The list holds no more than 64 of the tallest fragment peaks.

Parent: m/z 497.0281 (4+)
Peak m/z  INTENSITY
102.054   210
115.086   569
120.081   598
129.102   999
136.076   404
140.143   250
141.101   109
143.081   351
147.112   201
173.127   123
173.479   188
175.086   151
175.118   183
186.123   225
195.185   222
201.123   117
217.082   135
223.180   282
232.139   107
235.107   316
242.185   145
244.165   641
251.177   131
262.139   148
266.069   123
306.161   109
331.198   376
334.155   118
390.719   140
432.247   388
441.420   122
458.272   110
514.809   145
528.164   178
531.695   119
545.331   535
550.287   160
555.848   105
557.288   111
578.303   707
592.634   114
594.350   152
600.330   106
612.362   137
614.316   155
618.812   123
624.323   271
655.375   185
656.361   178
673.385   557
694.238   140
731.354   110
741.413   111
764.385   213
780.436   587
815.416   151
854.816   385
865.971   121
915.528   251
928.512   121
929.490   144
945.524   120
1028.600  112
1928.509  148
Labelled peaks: 102.054 imm(E); 115.086 a(2); 129.102 y(1)-H2O; 143.081 b(2); 147.112 y(1); 244.165 y(2); 331.198 y(3); 432.247 y(4); 458.272 y(7)(2+); 514.809 y(8)(2+); 545.331 y(5); 594.350 b(6)-H2O; 612.362 b(6); 655.375 y(6)-H2O; 656.361 y(6)-NH3; 673.385 y(6); 741.413 b(7); 915.528 y(7); 1028.600 y(8)
Peptide call: AALKVEESELK[GG]QLTSPK
Confidence: confident
Other possibilities: none found
Modified residues: a diglycine remnant of ubiquitin on K11
Elemental formula: C86H149N23O30
Theoretical neutral mass: 1984.0841 Da
Precursor error: -0.4 ppm
Measured neutral mass: 1984.083 Da

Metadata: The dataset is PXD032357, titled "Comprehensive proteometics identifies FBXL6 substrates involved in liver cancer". The material is from Mus musculus. Sample details: material: liver tissue; health: hepatocellular carcinoma. The digestion used trypsin. These are HCD spectra acquired on Orbitrap Fusion.